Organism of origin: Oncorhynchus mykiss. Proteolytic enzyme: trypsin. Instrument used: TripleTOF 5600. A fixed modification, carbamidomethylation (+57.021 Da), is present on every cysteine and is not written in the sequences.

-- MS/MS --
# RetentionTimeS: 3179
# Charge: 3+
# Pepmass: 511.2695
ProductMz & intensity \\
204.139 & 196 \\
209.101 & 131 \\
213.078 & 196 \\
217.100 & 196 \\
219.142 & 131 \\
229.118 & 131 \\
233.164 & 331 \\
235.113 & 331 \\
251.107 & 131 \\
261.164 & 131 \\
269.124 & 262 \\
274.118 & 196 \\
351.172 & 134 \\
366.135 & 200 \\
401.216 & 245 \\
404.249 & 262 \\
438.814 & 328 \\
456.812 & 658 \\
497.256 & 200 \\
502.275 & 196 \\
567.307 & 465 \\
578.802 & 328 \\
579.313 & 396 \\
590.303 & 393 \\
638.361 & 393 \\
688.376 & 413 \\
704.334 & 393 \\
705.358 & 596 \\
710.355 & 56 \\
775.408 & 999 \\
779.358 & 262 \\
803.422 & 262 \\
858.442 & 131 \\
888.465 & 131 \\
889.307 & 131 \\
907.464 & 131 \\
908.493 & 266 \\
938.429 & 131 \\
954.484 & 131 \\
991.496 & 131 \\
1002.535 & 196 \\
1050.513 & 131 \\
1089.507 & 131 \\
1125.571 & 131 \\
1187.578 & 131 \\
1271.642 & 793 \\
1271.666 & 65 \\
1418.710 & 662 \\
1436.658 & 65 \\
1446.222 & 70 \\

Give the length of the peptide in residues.
14 residues long.

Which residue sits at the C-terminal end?
Lysine, i.e. K.

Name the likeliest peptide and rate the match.
IFDGPNIHAYSLGK (99%)

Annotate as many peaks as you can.
a2 233.164
b2 261.164
int. GPN 269.124
y4 404.249
y5 567.307
y11++ 578.802
y6 638.361
y7 775.408
y9 1002.535
y12 1271.642
y13 1418.710

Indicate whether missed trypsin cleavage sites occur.
None.

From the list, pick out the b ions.
b2.

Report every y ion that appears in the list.
y4, y5, y6, y7, y9, y11, y12 and y13.

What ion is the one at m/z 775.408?
It is y7 at m/z 775.408: the last 7 residues (HAYSLGK), charge 1+.